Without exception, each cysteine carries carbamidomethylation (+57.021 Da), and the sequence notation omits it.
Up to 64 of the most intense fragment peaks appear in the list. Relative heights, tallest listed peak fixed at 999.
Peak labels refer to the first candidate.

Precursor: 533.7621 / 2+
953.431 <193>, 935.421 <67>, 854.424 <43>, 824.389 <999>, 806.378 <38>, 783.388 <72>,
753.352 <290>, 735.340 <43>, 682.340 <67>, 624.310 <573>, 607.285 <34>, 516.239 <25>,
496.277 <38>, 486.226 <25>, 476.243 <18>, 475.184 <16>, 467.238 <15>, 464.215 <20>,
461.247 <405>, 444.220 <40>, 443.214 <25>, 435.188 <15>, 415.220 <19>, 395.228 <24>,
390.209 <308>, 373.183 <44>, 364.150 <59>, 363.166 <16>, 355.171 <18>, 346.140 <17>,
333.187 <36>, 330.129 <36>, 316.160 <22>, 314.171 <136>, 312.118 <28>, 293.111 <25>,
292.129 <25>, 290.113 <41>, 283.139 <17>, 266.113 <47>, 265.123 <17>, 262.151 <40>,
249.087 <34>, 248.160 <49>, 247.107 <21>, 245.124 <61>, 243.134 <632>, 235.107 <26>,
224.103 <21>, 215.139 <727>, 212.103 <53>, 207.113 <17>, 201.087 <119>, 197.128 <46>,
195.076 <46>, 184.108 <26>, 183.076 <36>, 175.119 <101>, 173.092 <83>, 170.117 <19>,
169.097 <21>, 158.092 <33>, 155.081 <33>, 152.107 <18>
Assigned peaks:
175.119 y1
262.151 y2
333.187 y3
390.209 y4
461.247 y5
624.310 y6
753.352 y7
824.389 y8
953.431 y9
243.134 b2
314.171 b3
443.214 b4
158.092 y1-NH3
245.124 y2-NH3
316.160 y3-NH3
373.183 y4-NH3
444.220 y5-NH3
607.285 y6-NH3
735.340 y7-H2O
806.378 y8-H2O
935.421 y9-H2O
215.139 a2
415.220 a4
173.092 internal-EA-CO
183.076 internal-EA-H2O
201.087 internal-EA
207.113 internal-YA-CO
235.107 internal-YA
292.129 internal-YAG
293.111 internal-EY
312.118 internal-EAE-H2O
330.129 internal-EAE
346.140 internal-AEY-H2O
363.166 internal-YAGA
364.150 internal-AEY
435.188 internal-AEYA
Putative peptide: LEAEYAGASR, 0.99
Modified residues: none
Error: +0.5 ppm
Backbone bonds with an ion: 9 of 9
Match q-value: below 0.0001
Measured neutral mass: 1065.510 Da
Order taken from the database: none
Further peaks fit a co-eluting peptide: NPATGETFTK/2 at m/z 533.26, with b2 212.103, y2 248.160, b3 283.139, y3 395.228, y4 496.277, y6 682.340, y7 783.388, y8 854.424

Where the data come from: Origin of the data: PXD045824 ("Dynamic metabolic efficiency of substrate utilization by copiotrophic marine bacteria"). Species in the dataset: Alteromonas macleodii and Ruegeria pomeroyi DSS-3. Sample conditions: strain: DSS-3; material: cells; medium: glucose + acetate. Digestion enzyme: trypsin. The instrument in this experiment was Orbitrap Fusion.